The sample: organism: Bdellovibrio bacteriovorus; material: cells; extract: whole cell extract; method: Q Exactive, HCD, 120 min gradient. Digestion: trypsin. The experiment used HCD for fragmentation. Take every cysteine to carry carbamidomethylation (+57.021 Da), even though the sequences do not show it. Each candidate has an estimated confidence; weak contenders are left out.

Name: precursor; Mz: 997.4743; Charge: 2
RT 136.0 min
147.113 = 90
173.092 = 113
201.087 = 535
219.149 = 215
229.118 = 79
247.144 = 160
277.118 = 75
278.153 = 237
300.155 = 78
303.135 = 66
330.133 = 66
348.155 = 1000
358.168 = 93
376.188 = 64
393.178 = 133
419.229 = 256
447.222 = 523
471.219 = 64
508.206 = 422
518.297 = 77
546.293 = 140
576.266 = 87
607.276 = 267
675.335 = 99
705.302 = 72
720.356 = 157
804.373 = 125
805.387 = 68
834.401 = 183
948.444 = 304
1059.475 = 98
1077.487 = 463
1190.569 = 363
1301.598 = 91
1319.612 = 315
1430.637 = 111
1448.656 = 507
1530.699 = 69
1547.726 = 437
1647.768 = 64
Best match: AEFVVEEIENNLVDDMK - 99%
Calculated monoisotopic mass: 1992.9350 Da
Share of listed intensity explained: 93%
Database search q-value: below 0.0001
Taxon: Bdellovibrio bacteriovorus
Observed mass: 1992.934 Da
Fragment annotation:
147.113 = 90 <y1>
173.092 = 113 <a2>
201.087 = 535 <b2>
219.149 = 215 <FV-CO internal>
229.118 = 79 <VE internal>
247.144 = 160 <FV internal>
277.118 = 75 <EF internal>
278.153 = 237 <y2>
300.155 = 78 <unassigned>
303.135 = 66 <unassigned>
330.133 = 66 <unassigned>
348.155 = 1000 <b3>
358.168 = 93 <unassigned>
376.188 = 64 <EFV internal>
393.178 = 133 <y3>
419.229 = 256 <a4>
447.222 = 523 <b4>
471.219 = 64 <IENN internal>
508.206 = 422 <y4>
518.297 = 77 <a5>
546.293 = 140 <b5>
576.266 = 87 <unassigned>
607.276 = 267 <y5>
675.335 = 99 <b6>
705.302 = 72 <unassigned>
720.356 = 157 <y6>
804.373 = 125 <b7>
805.387 = 68 <unassigned>
834.401 = 183 <y7>
948.444 = 304 <y8>
1059.475 = 98 <y9-H2O>
1077.487 = 463 <y9>
1190.569 = 363 <y10>
1301.598 = 91 <y11-H2O>
1319.612 = 315 <y11>
1430.637 = 111 <y12-H2O>
1448.656 = 507 <y12>
1530.699 = 69 <y13-NH3>
1547.726 = 437 <y13>
1647.768 = 64 <unassigned>